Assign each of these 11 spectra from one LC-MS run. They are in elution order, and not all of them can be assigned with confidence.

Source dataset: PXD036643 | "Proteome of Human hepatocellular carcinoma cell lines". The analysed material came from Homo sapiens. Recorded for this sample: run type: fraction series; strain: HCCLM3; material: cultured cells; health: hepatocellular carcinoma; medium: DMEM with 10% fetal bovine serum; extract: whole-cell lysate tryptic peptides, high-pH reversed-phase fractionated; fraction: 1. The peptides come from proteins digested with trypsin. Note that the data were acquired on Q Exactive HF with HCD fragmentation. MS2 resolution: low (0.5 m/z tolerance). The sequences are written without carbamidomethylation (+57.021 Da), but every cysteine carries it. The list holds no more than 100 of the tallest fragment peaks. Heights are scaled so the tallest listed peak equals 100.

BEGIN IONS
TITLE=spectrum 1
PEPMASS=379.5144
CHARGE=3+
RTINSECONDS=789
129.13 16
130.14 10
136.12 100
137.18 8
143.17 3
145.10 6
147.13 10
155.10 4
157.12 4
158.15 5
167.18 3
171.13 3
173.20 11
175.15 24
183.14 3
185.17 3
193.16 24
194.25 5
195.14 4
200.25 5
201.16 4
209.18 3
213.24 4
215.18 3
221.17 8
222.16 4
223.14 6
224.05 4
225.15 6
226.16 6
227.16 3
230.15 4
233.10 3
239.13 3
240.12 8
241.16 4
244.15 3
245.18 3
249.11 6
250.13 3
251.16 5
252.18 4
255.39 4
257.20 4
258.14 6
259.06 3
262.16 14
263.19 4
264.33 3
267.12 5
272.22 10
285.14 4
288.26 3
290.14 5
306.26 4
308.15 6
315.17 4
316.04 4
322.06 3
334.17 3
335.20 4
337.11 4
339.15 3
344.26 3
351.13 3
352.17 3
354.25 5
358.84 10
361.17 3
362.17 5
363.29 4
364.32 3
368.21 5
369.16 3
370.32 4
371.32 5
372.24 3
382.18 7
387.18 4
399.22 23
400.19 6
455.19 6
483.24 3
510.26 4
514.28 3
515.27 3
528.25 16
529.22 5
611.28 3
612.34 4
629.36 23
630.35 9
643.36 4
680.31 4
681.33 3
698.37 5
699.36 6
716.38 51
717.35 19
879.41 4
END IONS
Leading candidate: ISGYSTEHSR
Probability: 99%
Fragment ions:
- 136.12: imm(Y)
- 716.38: y6
- 175.15: y1
- 399.22: y3
- 629.36: y5
- 717.35: y6 13C
- 528.25: y4
- 262.16: y2
- 173.20: a2
- 358.84: y6++
- 630.35: y5 13C
- 258.14: b3
- 400.19: y3 13C
- 529.22: y4 13C
- 230.15: a3
- 879.41: y7
- 183.14: b2-H2O

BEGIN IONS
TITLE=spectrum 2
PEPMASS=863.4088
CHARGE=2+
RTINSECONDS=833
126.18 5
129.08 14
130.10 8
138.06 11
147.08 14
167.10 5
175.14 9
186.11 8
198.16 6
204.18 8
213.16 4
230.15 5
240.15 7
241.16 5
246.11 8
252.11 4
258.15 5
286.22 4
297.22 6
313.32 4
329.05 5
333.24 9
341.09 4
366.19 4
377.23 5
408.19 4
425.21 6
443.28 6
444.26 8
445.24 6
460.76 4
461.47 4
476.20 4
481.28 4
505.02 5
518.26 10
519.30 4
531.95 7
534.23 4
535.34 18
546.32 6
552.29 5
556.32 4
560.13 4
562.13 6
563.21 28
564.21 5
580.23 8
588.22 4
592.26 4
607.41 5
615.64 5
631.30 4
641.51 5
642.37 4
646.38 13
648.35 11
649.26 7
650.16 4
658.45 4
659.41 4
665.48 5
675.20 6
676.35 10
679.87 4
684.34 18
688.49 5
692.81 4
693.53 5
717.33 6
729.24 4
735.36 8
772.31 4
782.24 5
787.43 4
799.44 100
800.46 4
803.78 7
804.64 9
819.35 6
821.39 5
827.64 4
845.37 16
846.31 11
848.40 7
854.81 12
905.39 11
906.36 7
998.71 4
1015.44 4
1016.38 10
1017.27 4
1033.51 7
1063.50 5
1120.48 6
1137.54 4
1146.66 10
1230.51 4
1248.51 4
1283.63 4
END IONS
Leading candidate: QEANHLQGSDGQQSVK
Probability: 99%
Fragment ions:
- 799.44: y15++
- 563.21: b5-NH3
- 129.08: y1-H2O
- 147.08: y1
- 646.38: y6
- 905.39: y9
- 676.35: b6-NH3
- 1146.66: y11
- 1016.38: y10-NH3
- 333.24: y3
- 735.36: y14++
- 580.23: b5
- 246.11: y2
- 240.15: b2-H2O
- 848.40: y8
- 1033.51: y10
- 906.36: y9 13C
- 425.21: b4-H2O
- 562.13: b5-H2O
- 1120.48: b11-NH3
- 329.05: b3
- 821.39: b7
- 230.15: a2
- 258.15: b2
- 564.21: b5-NH3 13C
- 552.29: a5
- 1063.50: b10-NH3
- 1017.27: y10-NH3 13C
- 1248.51: b12-NH3
- 1137.54: b11
- 1015.44: y10-H2O
- 1283.63: y12

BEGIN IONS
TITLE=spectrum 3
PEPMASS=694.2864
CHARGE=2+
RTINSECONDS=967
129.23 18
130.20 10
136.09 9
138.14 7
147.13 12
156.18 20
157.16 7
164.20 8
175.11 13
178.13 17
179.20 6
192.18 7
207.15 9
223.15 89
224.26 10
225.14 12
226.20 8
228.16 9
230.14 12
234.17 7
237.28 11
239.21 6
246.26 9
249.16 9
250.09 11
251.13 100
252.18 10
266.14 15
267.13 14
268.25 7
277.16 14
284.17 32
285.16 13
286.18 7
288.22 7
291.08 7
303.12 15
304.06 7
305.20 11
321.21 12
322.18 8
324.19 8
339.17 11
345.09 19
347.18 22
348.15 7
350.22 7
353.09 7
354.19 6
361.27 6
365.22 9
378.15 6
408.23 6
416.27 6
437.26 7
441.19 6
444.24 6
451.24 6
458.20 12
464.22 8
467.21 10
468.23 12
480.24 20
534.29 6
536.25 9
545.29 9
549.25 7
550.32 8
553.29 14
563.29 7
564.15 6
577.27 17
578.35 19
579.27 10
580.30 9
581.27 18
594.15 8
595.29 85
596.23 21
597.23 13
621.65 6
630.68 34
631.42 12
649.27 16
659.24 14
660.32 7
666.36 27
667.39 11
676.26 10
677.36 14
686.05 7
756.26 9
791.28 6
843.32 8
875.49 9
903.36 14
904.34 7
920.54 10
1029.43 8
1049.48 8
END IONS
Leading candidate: NSHEEMDNFHK
Probability: 90%
Fragment ions:
- 284.17: y2
- 266.14: y2-H2O
- 903.36: y7-NH3
- 147.13: y1
- 468.23: b4
- 321.21: b3-H2O
- 339.17: b3
- 920.54: y7
- 545.29: y4
- 1049.48: y8
- 843.32: b7
- 904.34: y7-NH3 13C
- 451.24: b4-NH3
- 791.28: y6

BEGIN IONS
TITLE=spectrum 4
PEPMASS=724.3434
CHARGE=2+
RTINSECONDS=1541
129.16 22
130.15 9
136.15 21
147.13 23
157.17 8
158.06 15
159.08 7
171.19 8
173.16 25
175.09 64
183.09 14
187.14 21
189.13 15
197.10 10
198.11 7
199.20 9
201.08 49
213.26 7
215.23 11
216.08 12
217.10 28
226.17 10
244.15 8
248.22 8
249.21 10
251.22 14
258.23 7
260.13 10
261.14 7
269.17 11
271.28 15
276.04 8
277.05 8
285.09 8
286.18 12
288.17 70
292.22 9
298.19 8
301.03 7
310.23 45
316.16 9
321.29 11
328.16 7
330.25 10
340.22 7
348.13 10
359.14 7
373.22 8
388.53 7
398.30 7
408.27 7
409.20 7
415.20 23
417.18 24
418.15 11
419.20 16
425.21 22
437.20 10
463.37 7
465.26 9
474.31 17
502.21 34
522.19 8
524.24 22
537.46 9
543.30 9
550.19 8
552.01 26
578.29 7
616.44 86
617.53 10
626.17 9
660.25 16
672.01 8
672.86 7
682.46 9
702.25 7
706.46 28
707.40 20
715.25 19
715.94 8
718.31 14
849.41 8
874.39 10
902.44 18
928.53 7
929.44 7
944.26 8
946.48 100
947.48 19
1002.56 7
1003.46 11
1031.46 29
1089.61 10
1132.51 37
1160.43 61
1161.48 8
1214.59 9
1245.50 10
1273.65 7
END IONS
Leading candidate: SEERPMTAEELR
Probability: 99%
Fragment ions:
- 946.48: y8
- 616.44: y10++
- 288.17: y2
- 175.09: y1
- 1160.43: b10
- 1132.51: a10
- 502.21: b4
- 1031.46: b9
- 217.10: b2
- 552.01: y9++
- 417.18: y3
- 425.21: y7++
- 715.25: precursor-H2O++
- 947.48: y8 13C
- 902.44: b8
- 189.13: a2
- 158.06: y1-NH3
- 718.31: y6
- 1003.46: a9
- 874.39: a8
- 1214.59: y10-NH3
- 157.17: y1-H2O
- 1161.48: b10 13C
- 849.41: y7
- 702.25: a6
- 328.16: b3-H2O
- 928.53: y8-H2O
- 1273.65: b11

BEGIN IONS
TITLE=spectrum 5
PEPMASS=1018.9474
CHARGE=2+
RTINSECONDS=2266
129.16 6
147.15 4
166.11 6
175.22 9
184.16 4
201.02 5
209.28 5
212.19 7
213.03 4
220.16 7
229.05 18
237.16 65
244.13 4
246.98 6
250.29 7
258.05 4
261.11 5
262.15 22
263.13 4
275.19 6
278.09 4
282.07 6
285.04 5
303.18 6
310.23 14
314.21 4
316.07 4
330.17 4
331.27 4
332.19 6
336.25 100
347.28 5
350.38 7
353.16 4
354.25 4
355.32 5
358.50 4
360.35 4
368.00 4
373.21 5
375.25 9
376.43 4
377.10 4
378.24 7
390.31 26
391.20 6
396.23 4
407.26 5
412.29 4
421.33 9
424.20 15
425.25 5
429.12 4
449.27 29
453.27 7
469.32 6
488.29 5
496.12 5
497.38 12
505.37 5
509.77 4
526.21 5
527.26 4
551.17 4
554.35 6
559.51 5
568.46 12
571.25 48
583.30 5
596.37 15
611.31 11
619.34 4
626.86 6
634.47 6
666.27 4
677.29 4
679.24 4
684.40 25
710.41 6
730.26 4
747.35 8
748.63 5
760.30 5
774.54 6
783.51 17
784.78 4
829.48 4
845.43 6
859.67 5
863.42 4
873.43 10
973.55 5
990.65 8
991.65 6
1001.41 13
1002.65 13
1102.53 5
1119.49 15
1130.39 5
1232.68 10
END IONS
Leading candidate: NNSNTCNIENELEDSRK
Probability: 90%
Fragment ions:
- 390.31: y3
- 229.05: b2
- 1119.49: y9
- 1232.68: y10
- 990.65: y8
- 747.35: y6
- 212.19: b2-NH3
- 634.47: y5
- 303.18: y2
- 991.65: y8 13C
- 129.16: y1-H2O
- 391.20: y3 13C
- 505.37: y4
- 1102.53: y9-NH3
- 973.55: y8-NH3
- 373.21: y3-NH3
- 201.02: a2
- 488.29: y4-NH3
- 412.29: b4-H2O
- 147.15: y1
- 316.07: b3

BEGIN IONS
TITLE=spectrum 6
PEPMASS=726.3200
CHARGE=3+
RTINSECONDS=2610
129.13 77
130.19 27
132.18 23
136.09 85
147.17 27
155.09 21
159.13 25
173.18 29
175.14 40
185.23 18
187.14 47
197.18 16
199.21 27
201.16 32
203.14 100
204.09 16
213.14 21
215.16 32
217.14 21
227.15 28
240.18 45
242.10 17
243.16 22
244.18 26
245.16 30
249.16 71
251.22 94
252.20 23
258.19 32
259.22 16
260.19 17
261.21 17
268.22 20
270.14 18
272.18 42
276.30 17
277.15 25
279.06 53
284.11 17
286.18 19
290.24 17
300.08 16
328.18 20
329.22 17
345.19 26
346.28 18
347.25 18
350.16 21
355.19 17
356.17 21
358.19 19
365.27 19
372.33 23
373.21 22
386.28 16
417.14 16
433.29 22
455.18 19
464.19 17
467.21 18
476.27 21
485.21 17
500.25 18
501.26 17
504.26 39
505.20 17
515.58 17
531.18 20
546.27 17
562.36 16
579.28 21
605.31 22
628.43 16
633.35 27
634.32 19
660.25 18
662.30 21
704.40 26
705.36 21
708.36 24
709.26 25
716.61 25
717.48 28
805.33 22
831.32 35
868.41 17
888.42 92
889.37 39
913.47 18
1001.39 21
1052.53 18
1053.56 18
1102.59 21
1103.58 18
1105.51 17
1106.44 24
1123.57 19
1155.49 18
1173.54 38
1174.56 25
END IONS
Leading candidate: QEDKCGVCGGDNSHCKVVK
Probability: 50%
Fragment ions:
- 251.22: b4++
- 129.13: y1-H2O
- 240.18: b2-H2O
- 258.19: b2
- 147.17: y1
- 633.35: y5
- 704.40: b13++
- 345.19: y3 or a3
- 546.27: b10++

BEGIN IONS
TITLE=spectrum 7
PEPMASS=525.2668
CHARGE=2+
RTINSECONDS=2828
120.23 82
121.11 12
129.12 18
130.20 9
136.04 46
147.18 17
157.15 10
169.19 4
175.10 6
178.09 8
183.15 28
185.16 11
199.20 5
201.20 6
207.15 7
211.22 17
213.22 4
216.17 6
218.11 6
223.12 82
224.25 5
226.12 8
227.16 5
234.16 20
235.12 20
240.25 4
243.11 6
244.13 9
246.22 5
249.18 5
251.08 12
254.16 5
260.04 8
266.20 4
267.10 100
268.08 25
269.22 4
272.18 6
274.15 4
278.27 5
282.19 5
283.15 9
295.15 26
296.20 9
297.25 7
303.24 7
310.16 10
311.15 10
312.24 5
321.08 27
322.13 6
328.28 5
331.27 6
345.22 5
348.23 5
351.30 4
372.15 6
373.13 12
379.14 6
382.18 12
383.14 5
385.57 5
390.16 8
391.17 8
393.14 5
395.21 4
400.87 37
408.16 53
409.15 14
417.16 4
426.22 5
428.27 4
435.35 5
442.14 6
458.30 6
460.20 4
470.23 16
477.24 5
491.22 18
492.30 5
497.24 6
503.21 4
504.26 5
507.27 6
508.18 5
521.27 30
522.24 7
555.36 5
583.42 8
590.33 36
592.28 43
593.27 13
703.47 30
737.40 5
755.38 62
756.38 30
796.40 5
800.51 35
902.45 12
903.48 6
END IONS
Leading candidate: FFYAISSSK
Probability: 99%
Fragment ions:
- 267.10: a2
- 755.38: y7
- 408.16: y4
- 136.04: imm(Y)
- 592.28: y6
- 756.38: y7 13C
- 521.27: y5
- 321.08: y3
- 295.15: b2
- 234.16: y2
- 129.12: y1-H2O
- 147.18: y1
- 409.15: y4 13C
- 593.27: y6 13C
- 902.45: y8
- 391.17: y4-NH3
- 390.16: y4-H2O
- 522.24: y5 13C
- 303.24: y3-H2O
- 458.30: b3
- 216.17: y2-H2O
- 737.40: y7-H2O
- 504.26: y5-NH3

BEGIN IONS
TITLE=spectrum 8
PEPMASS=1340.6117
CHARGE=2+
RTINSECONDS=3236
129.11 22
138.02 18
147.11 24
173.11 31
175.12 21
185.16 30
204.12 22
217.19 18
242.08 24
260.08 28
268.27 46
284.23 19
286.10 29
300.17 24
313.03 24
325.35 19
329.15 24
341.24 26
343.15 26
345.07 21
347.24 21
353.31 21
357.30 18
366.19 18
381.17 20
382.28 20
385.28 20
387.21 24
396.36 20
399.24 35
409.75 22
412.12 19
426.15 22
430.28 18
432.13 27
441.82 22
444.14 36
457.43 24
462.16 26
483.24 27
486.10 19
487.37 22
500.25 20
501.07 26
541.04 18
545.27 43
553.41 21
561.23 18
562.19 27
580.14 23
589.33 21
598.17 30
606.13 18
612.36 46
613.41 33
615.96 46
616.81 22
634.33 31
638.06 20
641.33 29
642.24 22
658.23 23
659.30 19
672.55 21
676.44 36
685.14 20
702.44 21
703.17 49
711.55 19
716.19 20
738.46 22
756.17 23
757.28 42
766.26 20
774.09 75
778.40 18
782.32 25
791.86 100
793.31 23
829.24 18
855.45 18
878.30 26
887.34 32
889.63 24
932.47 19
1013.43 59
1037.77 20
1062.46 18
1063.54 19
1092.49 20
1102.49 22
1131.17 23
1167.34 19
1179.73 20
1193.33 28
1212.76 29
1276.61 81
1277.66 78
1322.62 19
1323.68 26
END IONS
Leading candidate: DSGSDTASAIIPSTTPSVDSDDESVVK
Probability: 99%
Fragment ions:
- 1276.61: y12
- 1277.66: y12 13C
- 703.17: b8-H2O
- 545.27: b6-H2O
- 444.14: b5-H2O
- 676.44: y6
- 887.34: b10-H2O
- 634.33: b7
- 185.16: b2-H2O
- 260.08: b3
- 432.13: y4
- 878.30: y8
- 462.16: b5
- 147.11: y1
- 329.15: b4-H2O
- 242.08: b3-H2O
- 129.11: y1-H2O
- 175.12: a2
- 347.24: b4
- 1092.49: y10
- 1179.73: y11
- 561.23: y5

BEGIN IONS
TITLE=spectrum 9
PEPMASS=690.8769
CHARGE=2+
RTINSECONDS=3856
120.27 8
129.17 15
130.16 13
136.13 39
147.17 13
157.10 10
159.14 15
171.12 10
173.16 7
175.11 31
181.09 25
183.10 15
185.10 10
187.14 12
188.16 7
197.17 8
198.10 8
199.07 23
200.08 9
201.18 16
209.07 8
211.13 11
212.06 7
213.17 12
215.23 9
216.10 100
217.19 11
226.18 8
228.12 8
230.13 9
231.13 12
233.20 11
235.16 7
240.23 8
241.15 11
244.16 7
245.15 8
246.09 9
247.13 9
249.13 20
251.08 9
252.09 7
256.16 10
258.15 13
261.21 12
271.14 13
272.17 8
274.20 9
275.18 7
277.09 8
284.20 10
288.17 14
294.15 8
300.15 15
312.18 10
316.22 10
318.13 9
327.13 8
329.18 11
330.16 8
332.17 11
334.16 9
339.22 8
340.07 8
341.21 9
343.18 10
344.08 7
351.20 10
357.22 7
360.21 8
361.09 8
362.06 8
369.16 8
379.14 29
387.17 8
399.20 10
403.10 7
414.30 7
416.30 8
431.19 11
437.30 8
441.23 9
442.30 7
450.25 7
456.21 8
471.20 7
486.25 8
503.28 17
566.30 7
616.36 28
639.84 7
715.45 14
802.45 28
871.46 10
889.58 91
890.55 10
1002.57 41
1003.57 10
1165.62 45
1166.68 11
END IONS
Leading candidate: SQYLSSVLSQIR
Probability: 99%
Fragment ions:
- 216.10: b2
- 889.58: y8
- 1165.62: y10
- 1002.57: y9
- 136.13: imm(Y)
- 175.11: y1
- 379.14: b3
- 616.36: y5
- 802.45: y7
- 199.07: b2-NH3
- 503.28: y4
- 715.45: y6
- 288.17: y2
- 271.14: y2-NH3
- 1166.68: y10 13C
- 399.20: y3-NH3
- 890.55: y8 13C
- 351.20: a3
- 157.10: y1-H2O
- 1003.57: y9 13C
- 871.46: y8-H2O
- 416.30: y3
- 362.06: b3-NH3
- 198.10: b2-H2O
- 486.25: y4-NH3

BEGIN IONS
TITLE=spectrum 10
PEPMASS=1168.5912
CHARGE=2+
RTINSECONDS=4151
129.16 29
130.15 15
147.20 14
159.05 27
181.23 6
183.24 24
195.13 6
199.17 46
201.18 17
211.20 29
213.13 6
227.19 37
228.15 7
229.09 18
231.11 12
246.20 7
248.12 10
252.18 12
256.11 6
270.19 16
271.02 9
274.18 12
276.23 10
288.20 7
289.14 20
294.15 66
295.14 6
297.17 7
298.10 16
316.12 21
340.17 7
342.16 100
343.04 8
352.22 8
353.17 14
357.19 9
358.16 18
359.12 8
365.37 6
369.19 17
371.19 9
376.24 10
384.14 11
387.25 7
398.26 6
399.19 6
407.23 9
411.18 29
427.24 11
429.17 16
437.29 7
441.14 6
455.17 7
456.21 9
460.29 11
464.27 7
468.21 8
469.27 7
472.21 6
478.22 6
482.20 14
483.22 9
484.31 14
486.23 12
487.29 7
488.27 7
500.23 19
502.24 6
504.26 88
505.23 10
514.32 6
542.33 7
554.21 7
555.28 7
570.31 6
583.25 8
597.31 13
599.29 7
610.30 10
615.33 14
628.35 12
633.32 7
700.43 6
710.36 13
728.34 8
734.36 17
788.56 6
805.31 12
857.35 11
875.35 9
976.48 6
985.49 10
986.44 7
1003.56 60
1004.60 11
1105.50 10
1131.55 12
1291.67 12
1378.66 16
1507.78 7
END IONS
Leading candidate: LLDLSWTESCKPTATEPLFK
Probability: 99%
Fragment ions:
- 342.16: b3
- 504.26: y4
- 294.15: y2
- 1003.56: y9
- 199.17: a2
- 227.19: b2
- 129.16: y1-H2O
- 159.05: imm(W)
- 734.36: y6
- 1378.66: y12
- 615.33: y5-H2O
- 147.20: y1
- 710.36: b6-H2O
- 805.31: y7 or y14++
- 1291.67: y11
- 486.23: y4-H2O
- 1131.55: y10
- 1004.60: y9 13C
- 427.24: a4
- 505.23: y4 13C
- 985.49: y9-H2O
- 276.23: y2-H2O
- 407.23: y3
- 728.34: b6
- 542.33: b5
- 633.32: y5
- 1507.78: y13
- 437.29: b4-H2O
- 455.17: b4
- 700.43: a6
- 514.32: a5

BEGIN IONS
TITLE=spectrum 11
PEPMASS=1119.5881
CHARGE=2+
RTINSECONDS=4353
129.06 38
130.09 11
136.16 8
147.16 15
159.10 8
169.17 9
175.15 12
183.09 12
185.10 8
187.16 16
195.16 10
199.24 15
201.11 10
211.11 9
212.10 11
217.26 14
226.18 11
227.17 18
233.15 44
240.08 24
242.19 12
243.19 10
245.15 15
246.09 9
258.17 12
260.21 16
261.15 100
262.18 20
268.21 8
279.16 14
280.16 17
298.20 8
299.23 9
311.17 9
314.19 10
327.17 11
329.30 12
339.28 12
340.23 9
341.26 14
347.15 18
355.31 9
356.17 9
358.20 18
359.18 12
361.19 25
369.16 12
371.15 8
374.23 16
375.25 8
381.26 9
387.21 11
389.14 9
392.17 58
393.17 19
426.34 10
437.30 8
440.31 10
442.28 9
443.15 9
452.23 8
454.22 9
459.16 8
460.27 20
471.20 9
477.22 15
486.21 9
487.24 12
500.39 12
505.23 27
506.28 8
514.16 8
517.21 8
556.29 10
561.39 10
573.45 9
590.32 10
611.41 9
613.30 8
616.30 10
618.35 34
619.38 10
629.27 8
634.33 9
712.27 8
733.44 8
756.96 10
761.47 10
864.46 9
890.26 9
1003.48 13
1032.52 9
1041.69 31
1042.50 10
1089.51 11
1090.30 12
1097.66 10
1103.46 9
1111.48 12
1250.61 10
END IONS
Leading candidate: LFMLLLEKEEQMDGTVTLK
Probability: 99%
Fragment ions:
- 261.15: b2
- 392.17: b3
- 233.15: a2
- 129.06: y1-H2O
- 618.35: y6 or b5
- 505.23: b4
- 361.19: y3
- 460.27: y4
- 393.17: b3 13C
- 260.21: y2
- 374.23: b3-H2O
- 147.16: y1
- 477.22: a4
- 242.19: y2-H2O
- 487.24: b4-H2O
- 1250.61: y11
- 561.39: y5 or y10++
- 590.32: a5
- 442.28: y4-H2O
- 864.46: y8
- 506.28: b4 13C
- 733.44: y7